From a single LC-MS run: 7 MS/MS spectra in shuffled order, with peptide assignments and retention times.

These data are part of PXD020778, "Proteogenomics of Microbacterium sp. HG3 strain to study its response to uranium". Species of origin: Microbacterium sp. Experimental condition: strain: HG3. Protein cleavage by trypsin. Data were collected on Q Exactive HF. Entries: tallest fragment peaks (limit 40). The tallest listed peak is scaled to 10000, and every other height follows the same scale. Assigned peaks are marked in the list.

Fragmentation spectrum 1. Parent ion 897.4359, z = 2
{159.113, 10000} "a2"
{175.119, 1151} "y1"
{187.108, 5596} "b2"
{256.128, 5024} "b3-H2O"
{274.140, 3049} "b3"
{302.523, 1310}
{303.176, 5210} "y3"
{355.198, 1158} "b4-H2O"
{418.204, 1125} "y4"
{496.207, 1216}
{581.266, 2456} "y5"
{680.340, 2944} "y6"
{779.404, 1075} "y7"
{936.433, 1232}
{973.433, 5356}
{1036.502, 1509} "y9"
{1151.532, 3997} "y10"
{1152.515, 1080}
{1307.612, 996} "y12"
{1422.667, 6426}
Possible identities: {"SVSVNGVDQEVVYDGAR": "very high"}
Recorded at 51.5 min

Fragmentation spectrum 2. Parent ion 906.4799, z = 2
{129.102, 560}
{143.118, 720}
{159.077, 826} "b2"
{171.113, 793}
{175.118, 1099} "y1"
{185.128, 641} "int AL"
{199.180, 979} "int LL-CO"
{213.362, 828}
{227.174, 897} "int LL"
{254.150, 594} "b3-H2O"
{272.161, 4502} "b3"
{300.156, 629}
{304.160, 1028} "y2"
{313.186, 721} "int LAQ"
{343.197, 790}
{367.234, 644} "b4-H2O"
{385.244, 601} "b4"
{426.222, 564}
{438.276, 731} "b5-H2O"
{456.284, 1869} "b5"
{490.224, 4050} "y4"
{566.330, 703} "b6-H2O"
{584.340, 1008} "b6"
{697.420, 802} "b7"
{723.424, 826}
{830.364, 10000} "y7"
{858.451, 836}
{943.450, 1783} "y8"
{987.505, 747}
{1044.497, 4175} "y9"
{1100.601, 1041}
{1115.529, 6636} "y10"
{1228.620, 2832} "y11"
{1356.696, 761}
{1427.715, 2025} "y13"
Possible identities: {"SALLAQIATIPQDGEER": "very high"}
Recorded at 77.2 min

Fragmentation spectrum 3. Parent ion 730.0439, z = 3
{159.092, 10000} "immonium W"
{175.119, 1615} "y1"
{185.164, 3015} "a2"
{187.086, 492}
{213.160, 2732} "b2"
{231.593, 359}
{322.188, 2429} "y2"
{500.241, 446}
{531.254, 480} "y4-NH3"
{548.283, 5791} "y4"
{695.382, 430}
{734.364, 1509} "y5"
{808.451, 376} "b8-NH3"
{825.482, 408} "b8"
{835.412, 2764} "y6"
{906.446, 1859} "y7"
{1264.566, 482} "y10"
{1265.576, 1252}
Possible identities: {"VLIANSNLVGDWATWPEFR": "high", "VLLANSNLVGDWATWPEFR": "very low"}
The sequence fits with Ile and with Leu.
Recorded at 113.0 min

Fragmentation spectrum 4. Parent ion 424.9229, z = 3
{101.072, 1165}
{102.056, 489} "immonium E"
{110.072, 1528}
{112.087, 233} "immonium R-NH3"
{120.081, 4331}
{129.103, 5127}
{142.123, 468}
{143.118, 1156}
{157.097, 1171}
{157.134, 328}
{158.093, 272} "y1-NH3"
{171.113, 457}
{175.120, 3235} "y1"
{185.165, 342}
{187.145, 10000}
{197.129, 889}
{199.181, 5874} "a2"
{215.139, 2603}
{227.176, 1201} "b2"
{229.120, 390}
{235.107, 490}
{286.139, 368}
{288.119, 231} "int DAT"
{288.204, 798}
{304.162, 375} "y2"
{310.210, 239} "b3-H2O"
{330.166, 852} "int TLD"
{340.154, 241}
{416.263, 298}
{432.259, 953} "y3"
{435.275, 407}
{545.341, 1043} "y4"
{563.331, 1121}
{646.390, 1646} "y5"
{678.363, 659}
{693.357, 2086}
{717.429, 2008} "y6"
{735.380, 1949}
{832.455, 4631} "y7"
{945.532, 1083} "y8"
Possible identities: {"ILTLDATLKER": "very high"}
Recorded at 45.8 min

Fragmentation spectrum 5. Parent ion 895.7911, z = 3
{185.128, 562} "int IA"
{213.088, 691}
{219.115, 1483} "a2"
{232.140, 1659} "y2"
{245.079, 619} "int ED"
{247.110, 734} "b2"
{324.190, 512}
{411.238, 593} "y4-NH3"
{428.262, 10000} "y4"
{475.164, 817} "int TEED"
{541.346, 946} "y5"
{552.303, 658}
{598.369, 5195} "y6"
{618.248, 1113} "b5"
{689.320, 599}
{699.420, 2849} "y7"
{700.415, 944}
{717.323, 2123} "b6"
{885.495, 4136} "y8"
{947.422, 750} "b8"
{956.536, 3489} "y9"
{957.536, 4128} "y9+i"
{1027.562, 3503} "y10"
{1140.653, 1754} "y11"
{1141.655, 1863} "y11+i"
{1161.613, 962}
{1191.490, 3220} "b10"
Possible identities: {"M[Oxidation]VNEQVTEEDIAAVIAAWTGIPVGR": "very high"}
Recorded at 150.0 min

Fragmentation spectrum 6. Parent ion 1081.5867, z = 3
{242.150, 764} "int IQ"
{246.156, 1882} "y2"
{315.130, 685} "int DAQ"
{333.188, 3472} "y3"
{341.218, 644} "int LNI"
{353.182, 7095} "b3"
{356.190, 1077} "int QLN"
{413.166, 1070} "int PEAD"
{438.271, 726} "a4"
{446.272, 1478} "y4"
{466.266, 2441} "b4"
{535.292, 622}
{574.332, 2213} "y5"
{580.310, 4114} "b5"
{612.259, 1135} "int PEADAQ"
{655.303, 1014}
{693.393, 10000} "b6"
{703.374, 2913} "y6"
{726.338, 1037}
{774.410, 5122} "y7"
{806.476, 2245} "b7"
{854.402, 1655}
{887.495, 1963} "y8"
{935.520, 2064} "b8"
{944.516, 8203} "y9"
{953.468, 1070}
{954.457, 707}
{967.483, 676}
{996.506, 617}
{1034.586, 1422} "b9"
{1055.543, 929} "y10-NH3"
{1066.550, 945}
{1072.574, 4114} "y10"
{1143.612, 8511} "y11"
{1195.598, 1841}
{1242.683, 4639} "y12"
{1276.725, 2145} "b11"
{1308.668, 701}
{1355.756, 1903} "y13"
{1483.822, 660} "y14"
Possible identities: {"[Gln->pyro-Glu]-QIQLNILEVKNPEADAQLVAQGIAEQLSAR": "very high"}
Recorded at 135.2 min

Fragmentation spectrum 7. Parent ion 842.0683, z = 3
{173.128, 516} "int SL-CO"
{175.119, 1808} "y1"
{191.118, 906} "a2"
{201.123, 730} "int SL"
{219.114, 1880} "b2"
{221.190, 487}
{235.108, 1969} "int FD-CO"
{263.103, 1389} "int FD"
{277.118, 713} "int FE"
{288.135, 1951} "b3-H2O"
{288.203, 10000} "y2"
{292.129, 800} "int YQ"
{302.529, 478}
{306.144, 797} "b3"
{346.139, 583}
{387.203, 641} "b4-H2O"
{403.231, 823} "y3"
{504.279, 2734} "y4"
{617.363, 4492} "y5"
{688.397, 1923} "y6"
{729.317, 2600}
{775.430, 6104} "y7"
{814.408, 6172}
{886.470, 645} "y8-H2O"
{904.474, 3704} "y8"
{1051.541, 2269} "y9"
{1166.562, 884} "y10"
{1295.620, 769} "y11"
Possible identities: {"FASVYQAFDSLEDFESAITDLR": "very high"}
Recorded at 141.3 min